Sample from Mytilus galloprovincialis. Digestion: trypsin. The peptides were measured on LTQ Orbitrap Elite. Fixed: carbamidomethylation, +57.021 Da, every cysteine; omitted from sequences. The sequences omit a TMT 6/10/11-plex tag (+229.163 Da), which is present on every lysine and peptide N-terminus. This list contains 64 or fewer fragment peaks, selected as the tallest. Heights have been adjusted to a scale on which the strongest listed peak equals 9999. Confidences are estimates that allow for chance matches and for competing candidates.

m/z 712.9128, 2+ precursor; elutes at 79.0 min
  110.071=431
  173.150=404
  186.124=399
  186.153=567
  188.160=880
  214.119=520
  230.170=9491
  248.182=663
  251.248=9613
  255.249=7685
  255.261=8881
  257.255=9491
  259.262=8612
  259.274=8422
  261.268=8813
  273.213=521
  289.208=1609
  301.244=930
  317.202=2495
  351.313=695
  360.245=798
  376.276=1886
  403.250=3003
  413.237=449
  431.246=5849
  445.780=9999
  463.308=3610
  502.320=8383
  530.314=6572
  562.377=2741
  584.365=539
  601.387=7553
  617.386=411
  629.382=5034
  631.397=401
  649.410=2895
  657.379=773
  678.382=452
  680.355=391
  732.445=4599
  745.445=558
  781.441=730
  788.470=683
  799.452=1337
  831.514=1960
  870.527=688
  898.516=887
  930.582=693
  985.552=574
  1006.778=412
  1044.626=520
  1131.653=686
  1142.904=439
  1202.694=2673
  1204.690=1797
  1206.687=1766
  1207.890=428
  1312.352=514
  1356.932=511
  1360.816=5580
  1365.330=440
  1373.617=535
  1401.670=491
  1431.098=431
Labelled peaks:
ion	m/z
whole tag	230.170
a(3)+	502.320
a(4)+	601.387
b(3)+	530.314
b(2)+	431.246
b(4)+	629.382
y(5)-CH4SO+	732.445
y(2)+	463.308
a(2)+	403.250
y(4)+	649.410
y(3)+	562.377
b(1)+	317.202
y(6)-CH4SO+	831.514
y(1)+	376.276
a(1)+	289.208
b(6)-CH4SO+	799.452
b(7)-CH4SO+	898.516
y(7)-CH4SO+	930.582
b(8)-CH4SO+	985.552
y(8)-CH4SO+	1044.626
b(2)-H2O+	413.237
y(4)-H2O+	631.397
First choice: SNVVM(ox)SVSK [high, 90%]
Chemical formula: C55[13C]8H111N13[15N]2O19S
Calculated monoisotopic mass: 1423.8110 Da
Error: +0.0 ppm
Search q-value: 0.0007
Neutral mass: 1423.811 Da
Order not shown by the fragments: none